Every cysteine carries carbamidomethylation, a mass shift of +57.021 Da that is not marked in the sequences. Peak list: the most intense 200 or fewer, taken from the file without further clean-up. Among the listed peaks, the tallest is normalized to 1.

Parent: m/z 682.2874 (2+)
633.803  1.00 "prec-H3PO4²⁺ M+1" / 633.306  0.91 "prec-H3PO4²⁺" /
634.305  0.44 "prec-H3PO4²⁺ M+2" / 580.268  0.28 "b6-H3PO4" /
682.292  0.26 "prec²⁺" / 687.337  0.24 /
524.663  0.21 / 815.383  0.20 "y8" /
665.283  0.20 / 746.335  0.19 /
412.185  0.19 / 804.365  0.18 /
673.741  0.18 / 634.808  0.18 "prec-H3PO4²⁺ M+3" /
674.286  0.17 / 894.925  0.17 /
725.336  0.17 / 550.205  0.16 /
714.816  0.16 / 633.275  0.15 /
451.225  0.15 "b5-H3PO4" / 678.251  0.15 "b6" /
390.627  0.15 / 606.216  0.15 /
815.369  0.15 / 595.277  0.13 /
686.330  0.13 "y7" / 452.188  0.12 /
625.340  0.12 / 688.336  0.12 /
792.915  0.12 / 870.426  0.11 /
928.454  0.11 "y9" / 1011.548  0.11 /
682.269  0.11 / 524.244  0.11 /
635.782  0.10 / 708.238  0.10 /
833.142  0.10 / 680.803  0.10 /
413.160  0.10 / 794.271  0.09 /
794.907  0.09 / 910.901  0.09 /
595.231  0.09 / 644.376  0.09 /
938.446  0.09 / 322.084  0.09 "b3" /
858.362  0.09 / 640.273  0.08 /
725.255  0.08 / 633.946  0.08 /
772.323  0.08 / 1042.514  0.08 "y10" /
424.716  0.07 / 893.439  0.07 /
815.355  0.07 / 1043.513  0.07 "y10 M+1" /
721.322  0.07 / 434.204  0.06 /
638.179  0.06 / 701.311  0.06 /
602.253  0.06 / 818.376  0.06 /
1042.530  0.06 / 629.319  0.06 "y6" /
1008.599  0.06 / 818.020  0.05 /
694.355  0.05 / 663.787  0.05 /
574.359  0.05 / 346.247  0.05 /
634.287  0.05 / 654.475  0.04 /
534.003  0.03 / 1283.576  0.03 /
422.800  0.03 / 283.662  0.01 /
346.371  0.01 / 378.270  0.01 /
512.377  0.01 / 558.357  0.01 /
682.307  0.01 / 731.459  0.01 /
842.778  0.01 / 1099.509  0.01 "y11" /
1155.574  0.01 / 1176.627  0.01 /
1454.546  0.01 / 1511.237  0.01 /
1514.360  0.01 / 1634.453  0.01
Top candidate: S[Phospho]PGNLEGPWGGGR [99%]
Mods: phosphorylation on S1
Explained intensity: 38%
From protein: Putative GTP-binding protein 6 (GTPBP6, O43824)
Order not fixed by the main ion series: S1-P2, P8-R13

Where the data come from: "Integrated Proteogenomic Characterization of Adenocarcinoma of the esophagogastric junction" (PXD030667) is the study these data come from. The sample is from Homo sapiens. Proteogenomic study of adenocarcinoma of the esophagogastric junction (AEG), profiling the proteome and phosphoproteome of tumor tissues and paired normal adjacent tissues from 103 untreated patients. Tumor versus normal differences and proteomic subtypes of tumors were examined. Protease for the digest: trypsin. The mass spectrometer was autoflex.